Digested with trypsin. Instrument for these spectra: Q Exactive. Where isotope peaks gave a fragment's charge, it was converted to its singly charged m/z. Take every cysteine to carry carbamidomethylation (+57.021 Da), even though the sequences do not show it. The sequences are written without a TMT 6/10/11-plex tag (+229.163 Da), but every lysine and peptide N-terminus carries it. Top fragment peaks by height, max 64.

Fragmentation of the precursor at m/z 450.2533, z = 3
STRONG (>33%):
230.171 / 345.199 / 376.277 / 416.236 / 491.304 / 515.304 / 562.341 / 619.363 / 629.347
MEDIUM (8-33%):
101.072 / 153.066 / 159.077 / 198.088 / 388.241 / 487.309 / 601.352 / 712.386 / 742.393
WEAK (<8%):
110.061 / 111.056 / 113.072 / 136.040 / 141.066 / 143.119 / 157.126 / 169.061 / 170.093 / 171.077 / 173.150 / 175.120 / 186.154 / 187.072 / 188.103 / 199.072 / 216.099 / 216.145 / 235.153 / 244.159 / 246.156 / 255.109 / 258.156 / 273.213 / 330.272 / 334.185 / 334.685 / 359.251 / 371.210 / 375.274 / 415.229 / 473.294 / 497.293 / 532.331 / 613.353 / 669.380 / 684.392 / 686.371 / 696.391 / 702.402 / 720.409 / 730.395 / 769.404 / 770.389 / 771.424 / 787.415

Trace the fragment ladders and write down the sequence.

The precursor ion at m/z 450.2533 carries charge 3+, so its neutral mass is 1347.738 Da.

y ladder, starting at 19.018 for water plus a proton, read from the C-terminus:
y1 376.277: +357.259 = K(+229.16)
y2 491.304: +115.027 = D
y3 562.341: +71.037 = A
y4 619.363: +57.022 = G
y5 720.409: +101.046 = T
From: last y ion; to: whole peptide (MH+); difference: 628.34 = a gap that this step does not resolve

Beginning at a proton (1.007), read the b ions from the N-terminus:
b1 345.199: +344.192 = D with the terminal +229.16
b2 416.236: +71.037 = A
b3 515.304: +99.068 = V
b4 629.347: +114.043 = N
b5 730.395: +101.048 = T
b6 787.415: +57.020 = G
(MH+ - H2O) less the final b ion: 543.32 = possibly K(+229.16) + W

Matched to DAVNTGADK, 1347.740 Da calc.

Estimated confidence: confident, 99%
Annotation: 376.277: y1, 491.304: y2, 246.156: y2++, 562.341: y3, 619.363: y4, 720.409: y5, 345.199: b1, 416.236: b2, 515.304: b3, 629.347: b4, 730.395: b5, 787.415: b6, 359.251: y1-NH3, 473.294: y2-H2O, 601.352: y4-H2O, 702.402: y5-H2O, 497.293: b3-H2O, 712.386: b5-H2O, 769.404: b6-H2O, 770.389: b6-NH3, 388.241: a2, 487.309: a3, 141.066: TG-H2O internal, 159.077: TG internal, 187.072: AD internal, 188.103: NT-CO internal, 198.088: NT-H2O internal, 216.099: NT internal, 230.171: intact tag